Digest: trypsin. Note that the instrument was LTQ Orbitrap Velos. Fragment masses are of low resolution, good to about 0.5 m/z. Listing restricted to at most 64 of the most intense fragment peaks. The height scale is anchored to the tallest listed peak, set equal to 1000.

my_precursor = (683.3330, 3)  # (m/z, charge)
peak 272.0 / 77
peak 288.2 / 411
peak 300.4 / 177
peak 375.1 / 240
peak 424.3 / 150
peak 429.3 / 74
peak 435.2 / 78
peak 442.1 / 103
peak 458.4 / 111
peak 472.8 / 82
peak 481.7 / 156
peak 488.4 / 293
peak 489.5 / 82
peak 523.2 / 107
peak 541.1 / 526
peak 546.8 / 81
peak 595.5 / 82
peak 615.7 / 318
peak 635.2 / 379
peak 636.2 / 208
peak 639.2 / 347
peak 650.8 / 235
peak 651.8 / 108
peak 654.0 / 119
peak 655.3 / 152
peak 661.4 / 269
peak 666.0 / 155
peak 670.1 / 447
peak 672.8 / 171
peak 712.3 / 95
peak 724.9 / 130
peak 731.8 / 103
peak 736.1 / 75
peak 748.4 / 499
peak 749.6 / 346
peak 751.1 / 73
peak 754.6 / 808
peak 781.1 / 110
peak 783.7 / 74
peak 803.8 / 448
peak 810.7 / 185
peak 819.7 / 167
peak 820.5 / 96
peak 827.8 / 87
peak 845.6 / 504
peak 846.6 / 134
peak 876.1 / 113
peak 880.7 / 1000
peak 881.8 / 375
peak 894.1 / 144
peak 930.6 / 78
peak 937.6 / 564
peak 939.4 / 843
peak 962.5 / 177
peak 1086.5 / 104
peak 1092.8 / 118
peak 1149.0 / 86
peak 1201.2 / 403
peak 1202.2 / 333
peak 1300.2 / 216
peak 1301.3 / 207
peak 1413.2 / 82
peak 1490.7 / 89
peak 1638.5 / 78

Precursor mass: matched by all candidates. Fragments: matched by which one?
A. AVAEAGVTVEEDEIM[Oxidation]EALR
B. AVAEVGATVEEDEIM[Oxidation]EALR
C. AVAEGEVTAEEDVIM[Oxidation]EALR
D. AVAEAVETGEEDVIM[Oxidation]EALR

Result: D, AVAEAVETGEEDVIM[Oxidation]EALR. For the b and y ions, the match counts are 10 for A, 8 for B, 14 for C and 19 for D.

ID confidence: 99%
Ion assignments:
y2	288.2
y5	635.2
y6	748.4
y8	962.5
y8++	481.7
y11++	639.2
y13++	754.6
y14++	803.8
y17++	939.4
b5	442.1
b6	541.1
b7	670.1
b11	1086.5
b12	1201.2
b13	1300.2
b13++	650.8
b15++	781.1
b16++	845.6
b17++	880.7
b18++	937.6
b6-H2O	523.2
y7++ or b5-H2O	424.3
y5 isotope	636.2
b12 isotope	1202.2
b13 isotope	1301.3